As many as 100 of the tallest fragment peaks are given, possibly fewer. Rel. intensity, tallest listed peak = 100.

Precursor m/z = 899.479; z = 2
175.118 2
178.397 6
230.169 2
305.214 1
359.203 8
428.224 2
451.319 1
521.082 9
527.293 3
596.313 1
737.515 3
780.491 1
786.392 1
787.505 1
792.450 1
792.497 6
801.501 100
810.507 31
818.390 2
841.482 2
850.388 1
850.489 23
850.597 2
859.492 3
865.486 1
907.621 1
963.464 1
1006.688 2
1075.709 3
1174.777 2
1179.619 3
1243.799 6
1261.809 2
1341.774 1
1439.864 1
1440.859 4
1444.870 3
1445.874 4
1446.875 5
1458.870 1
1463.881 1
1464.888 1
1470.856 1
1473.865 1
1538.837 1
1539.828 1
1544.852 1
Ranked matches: {"[TMTpro]-K[TMTpro]LGVS[Phospho]VS[Phospho]PSR": 0.98}
Elemental formula: C60[13C]14H132N16[15N]4O26P2 | Intensity explained: 21% | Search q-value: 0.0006 | Taxon: Homo sapiens | Neutral mass: 1796.943 Da | Residues whose order the peaks leave open: S5-S7, P8-S9
Fragment assignments: precursor-H3PO4++ = 850.489; y3 = 359.203; b1 = 737.515; b5-H3PO4 = 1075.709; y5-H3PO4 = 527.293; b4 = 1006.688; y1 = 175.118; b6-H3PO4 = 1174.777; y4-H3PO4 = 428.224; b2 = 850.597; cleaved tag = 305.214; y8-H3PO4 = 850.388; b3 = 907.621; y9-H3PO4 = 963.464; b7-H3PO4 = 1341.774

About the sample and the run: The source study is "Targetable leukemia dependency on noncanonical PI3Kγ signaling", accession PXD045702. The sample was sourced from Homo sapiens. Sample conditions: extract: phosphopeptide enrichment (Fe-NTA). Protease used: trypsin. How were the spectra acquired? On Orbitrap Fusion Lumos, using HCD.